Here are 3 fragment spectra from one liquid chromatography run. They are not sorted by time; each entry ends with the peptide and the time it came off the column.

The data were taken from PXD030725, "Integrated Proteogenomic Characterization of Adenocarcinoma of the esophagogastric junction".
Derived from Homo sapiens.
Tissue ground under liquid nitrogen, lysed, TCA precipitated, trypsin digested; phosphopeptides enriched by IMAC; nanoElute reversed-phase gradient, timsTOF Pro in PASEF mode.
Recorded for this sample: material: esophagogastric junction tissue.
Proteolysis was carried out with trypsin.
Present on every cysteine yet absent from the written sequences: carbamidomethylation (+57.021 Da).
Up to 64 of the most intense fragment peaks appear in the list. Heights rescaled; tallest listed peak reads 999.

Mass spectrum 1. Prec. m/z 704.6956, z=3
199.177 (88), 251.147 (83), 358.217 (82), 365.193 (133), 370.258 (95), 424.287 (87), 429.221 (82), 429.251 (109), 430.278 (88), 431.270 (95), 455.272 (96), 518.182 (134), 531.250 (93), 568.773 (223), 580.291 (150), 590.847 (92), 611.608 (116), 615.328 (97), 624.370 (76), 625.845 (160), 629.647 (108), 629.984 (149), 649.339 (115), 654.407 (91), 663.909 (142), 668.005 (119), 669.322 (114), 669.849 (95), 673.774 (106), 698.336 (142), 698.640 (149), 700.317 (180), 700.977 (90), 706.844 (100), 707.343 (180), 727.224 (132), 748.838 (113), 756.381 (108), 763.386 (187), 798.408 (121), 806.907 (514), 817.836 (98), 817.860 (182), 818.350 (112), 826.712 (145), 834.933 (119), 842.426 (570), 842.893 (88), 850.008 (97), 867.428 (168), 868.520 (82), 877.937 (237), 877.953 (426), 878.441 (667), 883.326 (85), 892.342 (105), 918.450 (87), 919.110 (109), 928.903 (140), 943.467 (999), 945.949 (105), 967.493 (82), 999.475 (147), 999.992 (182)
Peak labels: 430.278 [y4]; 756.381 [y7 +NPD]; 999.475 [y9 +DQ]; 568.773 [y10 2+ +H]; 706.844 [y12 2+ +YL]; 763.386 [y13 2+ +I]; 806.907 [y14 2+ +S]; 842.426 [y15 2+ +A]; 877.937 [y16 2+ +A]; 943.467 [y17 2+ +M]; 999.992 [y18 2+ +L]; 358.217 [b3 +LLM]; 429.251 [b4 +A]; 867.428 [y8-NH3]; 698.336 [y12-NH3 2+]; 798.408 [y14-NH3 2+]; 669.849 [b12-H2O 2+]; 199.177 [a2]
Likeliest peptide: LLMAASIYLHDQNPDAALR
Confidence: 0.99
Not ruled out: none close
Elution time: 60.1 minutes

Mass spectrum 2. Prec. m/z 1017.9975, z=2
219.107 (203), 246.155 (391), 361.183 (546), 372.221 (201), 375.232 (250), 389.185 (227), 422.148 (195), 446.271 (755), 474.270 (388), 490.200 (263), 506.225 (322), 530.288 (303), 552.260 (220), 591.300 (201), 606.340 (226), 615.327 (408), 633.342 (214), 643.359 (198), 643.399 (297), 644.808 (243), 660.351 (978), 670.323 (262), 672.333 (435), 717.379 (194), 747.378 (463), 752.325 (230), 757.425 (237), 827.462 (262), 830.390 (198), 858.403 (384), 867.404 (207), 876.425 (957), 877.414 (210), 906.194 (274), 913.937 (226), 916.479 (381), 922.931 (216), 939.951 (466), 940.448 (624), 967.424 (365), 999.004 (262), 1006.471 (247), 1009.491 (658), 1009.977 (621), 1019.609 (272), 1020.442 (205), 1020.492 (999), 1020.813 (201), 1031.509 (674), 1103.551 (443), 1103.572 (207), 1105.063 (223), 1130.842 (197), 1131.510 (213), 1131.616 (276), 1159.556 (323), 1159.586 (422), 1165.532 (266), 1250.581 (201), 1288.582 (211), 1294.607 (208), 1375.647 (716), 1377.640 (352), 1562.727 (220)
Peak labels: 246.155 [y2 +AR]; 643.399 [y6]; 916.479 [y9 +GTD]; 1031.509 [y10 +D]; 1159.556 [y12 +GA]; 644.808 [y13 2+ +E]; 1375.647 [y14 +S]; 939.951 [y18 2+]; 361.183 [b4]; 474.270 [b5 +I]; 660.351 [b6 +W]; 747.378 [b7 +S]; 876.425 [b8 +E]; 858.403 [b8-H2O]; 1009.491 [precursor-NH3 2+]; 940.448 [y18 2+ iso1]
Likeliest peptide: GVFGIWSEGADGTDINAVAR
Confidence: 0.99
Not ruled out: none close
Elution time: 71.0 minutes

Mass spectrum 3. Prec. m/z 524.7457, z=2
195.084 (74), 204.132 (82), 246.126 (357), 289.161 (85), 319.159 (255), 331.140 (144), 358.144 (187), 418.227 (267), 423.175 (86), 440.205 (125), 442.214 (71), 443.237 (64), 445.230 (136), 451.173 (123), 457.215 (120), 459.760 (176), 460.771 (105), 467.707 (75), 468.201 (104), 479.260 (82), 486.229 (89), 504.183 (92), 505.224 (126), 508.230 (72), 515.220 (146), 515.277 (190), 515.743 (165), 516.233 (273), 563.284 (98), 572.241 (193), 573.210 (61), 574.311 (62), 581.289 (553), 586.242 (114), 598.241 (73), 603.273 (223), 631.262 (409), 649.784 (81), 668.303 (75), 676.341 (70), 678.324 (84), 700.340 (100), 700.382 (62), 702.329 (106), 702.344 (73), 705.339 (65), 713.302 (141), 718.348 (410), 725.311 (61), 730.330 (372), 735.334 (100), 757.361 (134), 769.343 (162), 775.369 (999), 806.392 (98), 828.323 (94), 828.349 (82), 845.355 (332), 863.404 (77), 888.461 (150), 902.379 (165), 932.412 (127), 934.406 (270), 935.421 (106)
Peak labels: 204.132 [y2 +GK]; 319.159 [y3 +N[Deamidated]]; 418.227 [y4 +V]; 581.289 [y5 +Y]; 718.348 [y6 +H]; 775.369 [y7 +G]; 888.461 [y8 +L]; 331.140 [b3 +CLG]; 468.201 [b4 +H]; 631.262 [b5 +Y]; 730.330 [b6 +V]; 845.355 [b7 +N[Deamidated]]; 902.379 [b8 +G]; 828.323 [b7-NH3]; 246.126 [a2]; 440.205 [a4]; 515.743 [precursor-H2O 2+]; 516.233 [precursor-NH3 2+]; 457.215 [GHYV internal]; 515.220 [HYVN[Deamidated] internal]
Likeliest peptide: CLGHYVN[Deamidated]GK
Confidence: 0.99
Not ruled out: none close
Elution time: 10.6 minutes